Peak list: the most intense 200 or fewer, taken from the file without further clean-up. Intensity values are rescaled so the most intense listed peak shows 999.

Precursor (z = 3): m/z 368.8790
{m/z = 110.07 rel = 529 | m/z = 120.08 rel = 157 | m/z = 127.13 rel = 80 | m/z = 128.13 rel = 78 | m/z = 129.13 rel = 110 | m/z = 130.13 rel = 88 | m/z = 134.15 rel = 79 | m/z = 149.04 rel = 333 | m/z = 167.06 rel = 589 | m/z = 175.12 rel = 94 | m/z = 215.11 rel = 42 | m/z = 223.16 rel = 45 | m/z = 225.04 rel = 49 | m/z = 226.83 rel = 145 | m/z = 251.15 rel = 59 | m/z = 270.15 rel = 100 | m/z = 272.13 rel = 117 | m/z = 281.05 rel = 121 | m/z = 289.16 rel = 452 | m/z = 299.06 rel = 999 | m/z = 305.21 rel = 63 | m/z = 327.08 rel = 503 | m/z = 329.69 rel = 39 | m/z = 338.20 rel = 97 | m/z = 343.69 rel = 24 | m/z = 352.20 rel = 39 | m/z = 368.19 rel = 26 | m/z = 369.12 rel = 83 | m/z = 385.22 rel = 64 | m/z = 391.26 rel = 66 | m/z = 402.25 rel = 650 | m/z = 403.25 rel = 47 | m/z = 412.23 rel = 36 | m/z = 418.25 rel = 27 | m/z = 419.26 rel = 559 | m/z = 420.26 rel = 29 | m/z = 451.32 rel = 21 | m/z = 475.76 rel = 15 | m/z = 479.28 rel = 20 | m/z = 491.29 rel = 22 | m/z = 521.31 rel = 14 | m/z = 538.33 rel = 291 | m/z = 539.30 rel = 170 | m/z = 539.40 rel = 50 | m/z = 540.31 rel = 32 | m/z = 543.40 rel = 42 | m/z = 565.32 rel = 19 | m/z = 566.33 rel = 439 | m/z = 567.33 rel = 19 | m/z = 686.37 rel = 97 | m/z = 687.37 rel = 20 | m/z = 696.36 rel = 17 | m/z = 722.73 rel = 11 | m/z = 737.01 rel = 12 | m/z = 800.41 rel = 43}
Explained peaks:
ion	m/z
y1 +R	175.12
y3 +GG	289.16
y4 +L	402.25
y5 +H	539.30
y5++	270.15
y6 +F	686.37
y6++	343.69
b1 +(+304.21)-N	419.26
b2 +F	566.33
b3++ +H	352.20
y2-NH3	215.11
y3-NH3	272.13
y4-NH3	385.22
a1	391.26
a2	538.33
internal HL-CO	223.16
internal HL	251.15
imm. H	110.07
imm. F	120.08
whole tag	305.21
reporter ion	127.13
reporter ion	128.13
reporter ion	129.13
reporter ion	130.13
reporter ion	134.15
y4 isotope	403.25
b1 isotope	420.26
y5 isotope	540.31
b2 isotope	567.33
y6 isotope	687.37
Match: (+304.21)-NFHLGGR 99%
Modifications: a TMTpro tag on the N-terminus
Monoisotopic mass: 1103.6161 Da
Precursor mass error: -0.8 ppm
Share of listed intensity explained: 58%
Cleavages seen: 5 of 6
Protein: Uncharacterized protein (Bd0965, Q6MP95)
Residues: 23-29
Protein's organism: Bdellovibrio bacteriovorus
Order not fixed by the main ion series: none

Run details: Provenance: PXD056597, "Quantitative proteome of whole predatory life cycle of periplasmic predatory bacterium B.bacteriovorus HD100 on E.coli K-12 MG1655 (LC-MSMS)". The sample comes from Bdellovibrio bacteriovorus HD100. Recorded for this sample: strain: HD100 and K-12 MG1655; material: cell pellet; genotype: wild type; medium: Ca/HEPES buffer. The digest was prepared with trypsin. MS/MS acquired on Orbitrap Fusion Lumos.